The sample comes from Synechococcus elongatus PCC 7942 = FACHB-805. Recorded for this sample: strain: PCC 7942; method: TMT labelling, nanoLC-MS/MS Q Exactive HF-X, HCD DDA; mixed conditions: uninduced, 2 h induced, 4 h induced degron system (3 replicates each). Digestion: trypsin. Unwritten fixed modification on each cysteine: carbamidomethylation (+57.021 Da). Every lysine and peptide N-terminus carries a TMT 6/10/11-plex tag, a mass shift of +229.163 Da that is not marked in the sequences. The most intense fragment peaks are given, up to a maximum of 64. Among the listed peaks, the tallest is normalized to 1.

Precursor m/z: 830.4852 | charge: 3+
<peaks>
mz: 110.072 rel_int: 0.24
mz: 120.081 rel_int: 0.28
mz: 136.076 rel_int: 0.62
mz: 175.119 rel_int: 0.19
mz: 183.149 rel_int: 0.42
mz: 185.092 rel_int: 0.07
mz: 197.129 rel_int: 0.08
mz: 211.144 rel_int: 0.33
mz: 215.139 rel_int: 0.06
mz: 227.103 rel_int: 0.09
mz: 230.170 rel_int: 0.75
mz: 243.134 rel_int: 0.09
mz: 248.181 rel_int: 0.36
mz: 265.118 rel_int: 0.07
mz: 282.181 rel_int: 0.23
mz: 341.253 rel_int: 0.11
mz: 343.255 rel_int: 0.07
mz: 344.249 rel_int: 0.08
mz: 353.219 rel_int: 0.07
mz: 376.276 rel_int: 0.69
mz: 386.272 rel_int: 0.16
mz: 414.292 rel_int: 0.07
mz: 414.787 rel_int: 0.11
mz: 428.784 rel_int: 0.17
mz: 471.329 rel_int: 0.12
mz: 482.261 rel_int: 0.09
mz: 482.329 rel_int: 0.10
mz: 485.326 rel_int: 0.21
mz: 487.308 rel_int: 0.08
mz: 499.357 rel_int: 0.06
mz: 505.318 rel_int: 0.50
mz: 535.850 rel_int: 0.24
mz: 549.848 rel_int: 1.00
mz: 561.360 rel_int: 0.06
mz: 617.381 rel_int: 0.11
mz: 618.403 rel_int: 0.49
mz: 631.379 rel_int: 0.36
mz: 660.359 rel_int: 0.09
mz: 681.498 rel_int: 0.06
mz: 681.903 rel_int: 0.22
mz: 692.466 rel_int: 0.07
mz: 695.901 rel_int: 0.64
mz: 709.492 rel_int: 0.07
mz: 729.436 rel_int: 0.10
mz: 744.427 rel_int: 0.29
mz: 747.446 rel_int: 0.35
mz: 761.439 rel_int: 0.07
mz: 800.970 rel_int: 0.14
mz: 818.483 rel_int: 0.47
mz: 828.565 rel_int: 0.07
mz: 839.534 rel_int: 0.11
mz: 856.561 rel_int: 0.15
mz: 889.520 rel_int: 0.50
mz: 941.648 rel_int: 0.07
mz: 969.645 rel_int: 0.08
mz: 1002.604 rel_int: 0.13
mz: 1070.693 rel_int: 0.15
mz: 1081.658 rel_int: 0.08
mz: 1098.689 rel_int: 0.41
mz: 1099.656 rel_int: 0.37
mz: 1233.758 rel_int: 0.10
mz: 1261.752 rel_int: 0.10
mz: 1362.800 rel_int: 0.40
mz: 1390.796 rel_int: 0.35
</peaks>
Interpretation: RIPLFLEYEPLAAELEK
Conf.: 99%
Theoretical neutral mass: 2488.4347 Da | Mass error: -0.4 ppm | Explained intensity: 84% | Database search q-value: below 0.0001 | Precursor neutral mass: 2488.434 Da | Order not fixed by the main ion series: P3-L4
Fragment assignments:
<peaks>
mz: 110.072 rel_int: 0.24 id: unassigned
mz: 120.081 rel_int: 0.28 id: imm. F
mz: 136.076 rel_int: 0.62 id: imm. Y
mz: 175.119 rel_int: 0.19 id: unassigned
mz: 183.149 rel_int: 0.42 id: int IP-28
mz: 185.092 rel_int: 0.07 id: unassigned
mz: 197.129 rel_int: 0.08 id: unassigned
mz: 211.144 rel_int: 0.33 id: int IP
mz: 215.139 rel_int: 0.06 id: int LE-28
mz: 227.103 rel_int: 0.09 id: int EP
mz: 230.170 rel_int: 0.75 id: tag ion
mz: 243.134 rel_int: 0.09 id: int LE
mz: 248.181 rel_int: 0.36 id: unassigned
mz: 265.118 rel_int: 0.07 id: unassigned
mz: 282.181 rel_int: 0.23 id: int PLA
mz: 341.253 rel_int: 0.11 id: unassigned
mz: 343.255 rel_int: 0.07 id: unassigned
mz: 344.249 rel_int: 0.08 id: unassigned
mz: 353.219 rel_int: 0.07 id: int PLAA
mz: 376.276 rel_int: 0.69 id: y1
mz: 386.272 rel_int: 0.16 id: b1
mz: 414.292 rel_int: 0.07 id: unassigned
mz: 414.787 rel_int: 0.11 id: unassigned
mz: 428.784 rel_int: 0.17 id: b5(2+)
mz: 471.329 rel_int: 0.12 id: unassigned
mz: 482.261 rel_int: 0.09 id: int PLAAE
mz: 482.329 rel_int: 0.10 id: b2-17
mz: 485.326 rel_int: 0.21 id: b6(2+)
mz: 487.308 rel_int: 0.08 id: y2-18
mz: 499.357 rel_int: 0.06 id: b2
mz: 505.318 rel_int: 0.50 id: y2
mz: 535.850 rel_int: 0.24 id: unassigned
mz: 549.848 rel_int: 1.00 id: b7(2+)
mz: 561.360 rel_int: 0.06 id: unassigned
mz: 617.381 rel_int: 0.11 id: unassigned
mz: 618.403 rel_int: 0.49 id: y3
mz: 631.379 rel_int: 0.36 id: b8(2+)
mz: 660.359 rel_int: 0.09 id: unassigned
mz: 681.498 rel_int: 0.06 id: a4
mz: 681.903 rel_int: 0.22 id: unassigned
mz: 692.466 rel_int: 0.07 id: b4-17
mz: 695.901 rel_int: 0.64 id: b9(2+)
mz: 709.492 rel_int: 0.07 id: b4
mz: 729.436 rel_int: 0.10 id: y4-18
mz: 744.427 rel_int: 0.29 id: b10(2+)
mz: 747.446 rel_int: 0.35 id: y4
mz: 761.439 rel_int: 0.07 id: unassigned
mz: 800.970 rel_int: 0.14 id: b11(2+)
mz: 818.483 rel_int: 0.47 id: y5
mz: 828.565 rel_int: 0.07 id: a5
mz: 839.534 rel_int: 0.11 id: b5-17
mz: 856.561 rel_int: 0.15 id: b5
mz: 889.520 rel_int: 0.50 id: y6
mz: 941.648 rel_int: 0.07 id: a6
mz: 969.645 rel_int: 0.08 id: b6
mz: 1002.604 rel_int: 0.13 id: y7
mz: 1070.693 rel_int: 0.15 id: a7
mz: 1081.658 rel_int: 0.08 id: b7-17
mz: 1098.689 rel_int: 0.41 id: b7
mz: 1099.656 rel_int: 0.37 id: y8
mz: 1233.758 rel_int: 0.10 id: a8
mz: 1261.752 rel_int: 0.10 id: b8
mz: 1362.800 rel_int: 0.40 id: a9
mz: 1390.796 rel_int: 0.35 id: b9
</peaks>